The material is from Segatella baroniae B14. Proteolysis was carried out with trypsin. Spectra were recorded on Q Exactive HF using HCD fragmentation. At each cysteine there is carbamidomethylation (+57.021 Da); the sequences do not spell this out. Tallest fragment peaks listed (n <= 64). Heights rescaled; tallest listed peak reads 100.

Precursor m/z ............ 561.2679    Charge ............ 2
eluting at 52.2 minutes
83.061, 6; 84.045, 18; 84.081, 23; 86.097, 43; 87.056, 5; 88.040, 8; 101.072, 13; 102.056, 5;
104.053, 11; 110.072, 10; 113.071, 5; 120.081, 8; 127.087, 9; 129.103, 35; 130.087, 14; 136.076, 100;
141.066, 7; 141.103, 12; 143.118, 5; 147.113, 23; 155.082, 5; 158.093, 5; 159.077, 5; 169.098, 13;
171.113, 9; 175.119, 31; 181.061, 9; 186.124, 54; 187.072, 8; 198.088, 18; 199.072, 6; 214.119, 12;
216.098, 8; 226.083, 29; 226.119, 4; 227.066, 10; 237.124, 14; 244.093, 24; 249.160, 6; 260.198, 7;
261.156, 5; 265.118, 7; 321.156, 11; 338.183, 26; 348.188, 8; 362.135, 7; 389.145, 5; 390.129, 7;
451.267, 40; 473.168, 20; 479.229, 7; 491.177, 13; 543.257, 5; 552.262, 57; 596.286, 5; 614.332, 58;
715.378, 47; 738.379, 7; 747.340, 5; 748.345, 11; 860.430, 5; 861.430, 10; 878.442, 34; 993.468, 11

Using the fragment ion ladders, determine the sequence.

The uncharged mass of the precursor at m/z 561.2679 (2+) is 1120.521 Da.

y series, C-terminal residue first, counted from water plus a proton (19.018):
y1 175.119: +156.101 = R
y2 338.183: +163.064 = Y
y3 451.267: +113.084 = L/I
y4 614.332: +163.065 = Y
y5 715.378: +101.046 = T
y6 878.442: +163.064 = Y
y7 993.468: +115.026 = D
From the final y ion to the full peptide (MH+): 128.06 = Q

It matches QDYTYLYR, which is 1120.519 Da by calculation. The masses do not tell L from I, so that choice is not read from the ladders.

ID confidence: 99%
Peak labels: 84.045 -> imm Q-NH3; 86.097 -> imm L/I; 88.040 -> imm D; 101.072 -> a1; 136.076 -> imm Y; 158.093 -> y1-NH3; 175.119 -> y1; 216.098 -> a2; 226.083 -> b2-H2O; 227.066 -> b2-NH3; 237.124 -> int YT-CO; 244.093 -> b2; 265.118 -> int YT; 321.156 -> y2-NH3; 338.183 -> y2; 389.145 -> b3-H2O; 390.129 -> b3-NH3; 451.267 -> y3; 491.177 -> b4-NH3; 552.262 -> precursor-H2O^2; 614.332 -> y4; 715.378 -> y5; 860.430 -> y6-H2O; 878.442 -> y6; 993.468 -> y7